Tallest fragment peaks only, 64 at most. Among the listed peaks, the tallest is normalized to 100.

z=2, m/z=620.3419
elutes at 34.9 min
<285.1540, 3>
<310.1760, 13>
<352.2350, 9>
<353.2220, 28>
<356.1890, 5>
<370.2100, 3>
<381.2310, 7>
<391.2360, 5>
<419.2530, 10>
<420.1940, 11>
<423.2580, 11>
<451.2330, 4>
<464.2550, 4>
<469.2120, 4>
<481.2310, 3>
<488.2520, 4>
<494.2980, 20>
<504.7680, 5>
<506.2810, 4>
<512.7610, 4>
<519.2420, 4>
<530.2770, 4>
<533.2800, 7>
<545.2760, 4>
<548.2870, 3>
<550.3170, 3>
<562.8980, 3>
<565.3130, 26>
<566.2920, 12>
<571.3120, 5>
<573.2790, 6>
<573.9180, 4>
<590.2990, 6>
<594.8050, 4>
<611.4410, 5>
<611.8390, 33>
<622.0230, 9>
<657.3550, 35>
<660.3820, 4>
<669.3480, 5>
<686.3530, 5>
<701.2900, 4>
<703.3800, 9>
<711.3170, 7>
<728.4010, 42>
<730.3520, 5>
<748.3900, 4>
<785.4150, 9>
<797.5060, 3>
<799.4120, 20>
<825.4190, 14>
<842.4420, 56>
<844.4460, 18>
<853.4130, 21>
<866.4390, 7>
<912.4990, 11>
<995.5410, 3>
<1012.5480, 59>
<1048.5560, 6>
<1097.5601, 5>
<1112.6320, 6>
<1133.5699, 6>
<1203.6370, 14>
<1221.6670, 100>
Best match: QVGINAYALYK (0.50) or QVGLNAYALYK (0.50)
Peak identities, taking the likeliest candidate: {"285.1540": "b3", "310.1760": "y2", "356.1890": "y6-17^2+", "423.2580": "y3", "494.2980": "y4", "565.3130": "b6-18", "566.2920": "b6-17", "657.3550": "y5", "728.4010": "y6", "799.4120": "b8-18", "825.4190": "y7-17", "842.4420": "y7", "912.4990": "b9-18", "1012.5480": "y9"}

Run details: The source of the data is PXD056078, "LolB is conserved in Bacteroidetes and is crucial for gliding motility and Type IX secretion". The sample was prepared from Flavobacterium johnsoniae. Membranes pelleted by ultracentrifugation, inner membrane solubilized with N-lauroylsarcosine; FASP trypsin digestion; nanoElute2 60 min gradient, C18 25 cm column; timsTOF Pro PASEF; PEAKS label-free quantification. Proteins were digested with trypsin. The measurements were made on timsTOF Pro.